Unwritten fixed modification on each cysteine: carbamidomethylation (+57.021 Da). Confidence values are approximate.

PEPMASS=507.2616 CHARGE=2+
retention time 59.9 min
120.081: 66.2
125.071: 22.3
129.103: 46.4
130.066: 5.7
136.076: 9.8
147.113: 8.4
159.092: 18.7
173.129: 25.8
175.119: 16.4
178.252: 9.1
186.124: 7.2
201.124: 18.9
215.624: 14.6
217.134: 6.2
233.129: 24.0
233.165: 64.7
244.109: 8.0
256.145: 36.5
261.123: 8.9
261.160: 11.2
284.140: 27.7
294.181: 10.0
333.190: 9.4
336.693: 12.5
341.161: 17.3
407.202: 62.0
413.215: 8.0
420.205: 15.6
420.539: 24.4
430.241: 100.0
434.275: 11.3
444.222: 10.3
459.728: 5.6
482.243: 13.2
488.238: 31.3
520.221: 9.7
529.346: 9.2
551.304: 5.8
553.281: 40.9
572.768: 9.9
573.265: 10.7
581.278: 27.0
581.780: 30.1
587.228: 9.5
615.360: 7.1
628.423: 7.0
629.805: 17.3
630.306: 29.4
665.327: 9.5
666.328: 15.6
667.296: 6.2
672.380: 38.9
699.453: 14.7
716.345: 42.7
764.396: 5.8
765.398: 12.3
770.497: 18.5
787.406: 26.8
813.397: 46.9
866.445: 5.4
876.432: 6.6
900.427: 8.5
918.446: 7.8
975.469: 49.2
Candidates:
* LSPYAGMFK (confidence 99%)
Mods: none | Theoretical neutral mass: 1012.5052 Da | Share of listed intensity explained: 32% | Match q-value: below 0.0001 | Stretches of unproven order: G6-M7
Peak assignments: 120.08: immonium F | 129.10: y(1)-H2O+ | 136.08: immonium Y | 147.11: y(1)+ | 173.13: a(2)+ | 201.12: b(2)+ | 294.18: y(2)+ | 407.20: y(7)++ | 482.24: y(4)+ | 520.22: int(PYAGM) | 553.28: y(5)+ | 667.30: int(PYAGMF) | 716.35: y(6)+ | 813.40: y(7)+ | 900.43: y(8)+
Likely interfering peptide: FLPWGMDGGKPGTR [z=3] - 175.12: y(1)+ | 261.16: b(2)+ | 333.19: y(3)+ | 430.24: y(4)+ | 615.36: y(6)+ | 672.38: y(7)+ | 787.41: y(8)+ | 918.45: y(9)+ | 975.47: y(10)+

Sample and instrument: Sample: Moorella thermoacetica ATCC 39073. Sample details: strain: ATCC 39073. Protease used: trypsin. Acquired on Orbitrap Fusion Lumos with HCD.